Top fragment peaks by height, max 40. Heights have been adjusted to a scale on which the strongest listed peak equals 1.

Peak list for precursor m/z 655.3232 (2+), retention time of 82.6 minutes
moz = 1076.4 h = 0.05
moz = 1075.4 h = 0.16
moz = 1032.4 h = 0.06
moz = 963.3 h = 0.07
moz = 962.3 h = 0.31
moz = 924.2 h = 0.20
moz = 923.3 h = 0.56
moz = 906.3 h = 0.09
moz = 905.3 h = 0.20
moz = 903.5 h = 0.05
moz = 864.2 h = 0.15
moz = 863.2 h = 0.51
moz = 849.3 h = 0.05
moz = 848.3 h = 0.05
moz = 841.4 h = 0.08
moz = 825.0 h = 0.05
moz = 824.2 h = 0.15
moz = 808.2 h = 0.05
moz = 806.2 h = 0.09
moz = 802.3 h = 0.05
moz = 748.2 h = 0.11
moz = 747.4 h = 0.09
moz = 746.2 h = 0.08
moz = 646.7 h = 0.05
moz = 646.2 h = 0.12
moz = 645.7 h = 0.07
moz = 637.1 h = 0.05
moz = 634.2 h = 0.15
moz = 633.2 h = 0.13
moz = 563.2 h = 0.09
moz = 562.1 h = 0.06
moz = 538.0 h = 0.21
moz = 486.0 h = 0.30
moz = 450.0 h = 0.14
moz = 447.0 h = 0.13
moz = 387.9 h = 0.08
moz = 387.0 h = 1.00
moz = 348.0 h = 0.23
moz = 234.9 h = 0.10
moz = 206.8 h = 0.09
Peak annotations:
387.0 → y3 +PDR
486.0 → y4 +V
633.2 → y5 +F
748.2 → y6 +D
863.2 → y7 +D
962.3 → y8 +V
1075.4 → y9 +L
538.0 → y9++
234.9 → b2 +SF
348.0 → b3 +L
447.0 → b4 +V
562.1 → b5 +D
824.2 → b7 +DF
923.3 → b8 +V
806.2 → b7-H2O
905.3 → b8-H2O
206.8 → a2
646.2 → precursor-H2O++
387.9 → y3 M+1
825.0 → b7 M+1
864.2 → y7 M+1
906.3 → b8-H2O M+1
924.2 → b8 M+1
963.3 → y8 M+1
1076.4 → y9 M+1
Possible sequences:
* SFLVDDFVPDR - 0.99
Modifications: none | Formula: C60H88N14O19 | Theoretical neutral mass: 1308.6350 Da | Precursor neutral mass: 1308.632 Da | Order taken from the database: S1-F2, P9-R11

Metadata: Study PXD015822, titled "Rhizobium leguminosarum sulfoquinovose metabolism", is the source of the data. This one is from Rhizobium cf. leguminosarum. Recorded for this sample: material: whole cell lysate; treatment: sulfoquinovose. Digestion was done with trypsin. Instrument and fragmentation method: LTQ Orbitrap Elite, CID. MS2 resolution: low (0.5 m/z tolerance).